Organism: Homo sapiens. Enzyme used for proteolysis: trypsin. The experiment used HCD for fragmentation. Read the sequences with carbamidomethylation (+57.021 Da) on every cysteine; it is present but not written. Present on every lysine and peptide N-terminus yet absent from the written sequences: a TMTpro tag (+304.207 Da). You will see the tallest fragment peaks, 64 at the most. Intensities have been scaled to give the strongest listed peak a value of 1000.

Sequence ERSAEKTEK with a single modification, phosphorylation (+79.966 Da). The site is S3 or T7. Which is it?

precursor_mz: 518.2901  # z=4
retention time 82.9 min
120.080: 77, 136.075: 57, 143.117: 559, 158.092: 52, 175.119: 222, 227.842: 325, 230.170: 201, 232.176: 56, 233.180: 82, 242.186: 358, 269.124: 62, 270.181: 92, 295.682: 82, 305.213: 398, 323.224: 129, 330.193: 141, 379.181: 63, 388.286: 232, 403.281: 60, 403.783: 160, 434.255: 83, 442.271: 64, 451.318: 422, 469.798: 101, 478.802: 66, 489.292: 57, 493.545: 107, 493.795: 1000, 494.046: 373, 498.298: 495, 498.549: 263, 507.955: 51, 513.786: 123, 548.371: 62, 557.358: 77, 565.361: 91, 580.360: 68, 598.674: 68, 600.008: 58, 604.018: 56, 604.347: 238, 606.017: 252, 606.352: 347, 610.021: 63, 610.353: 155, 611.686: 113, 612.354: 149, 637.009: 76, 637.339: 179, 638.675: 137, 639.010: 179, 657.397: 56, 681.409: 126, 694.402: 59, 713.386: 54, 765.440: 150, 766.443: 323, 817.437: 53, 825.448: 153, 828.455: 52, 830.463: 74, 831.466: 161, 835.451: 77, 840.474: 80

The modification is located at S3, i.e. ERS(ph)AEKTEK. The observation of b3++ at 379.181, y4++ at 557.358 and y3 at 681.409 is consistent with S3 and inconsistent with T7.

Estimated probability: 0.99
Peak identities:
* 295.682 = b2++
* 305.213 = intact tag
* 330.193 = b3-H3PO4++
* 379.181 = b3++
* 434.255 = b1
* 451.318 = y1
* 493.795 = precursor-H3PO4++++
* 494.046 = precursor-H3PO4++++ M+1
* 513.786 = precursor-H2O++++
* 557.358 = y4++
* 580.360 = y2
* 657.397 = y6++
* 681.409 = y3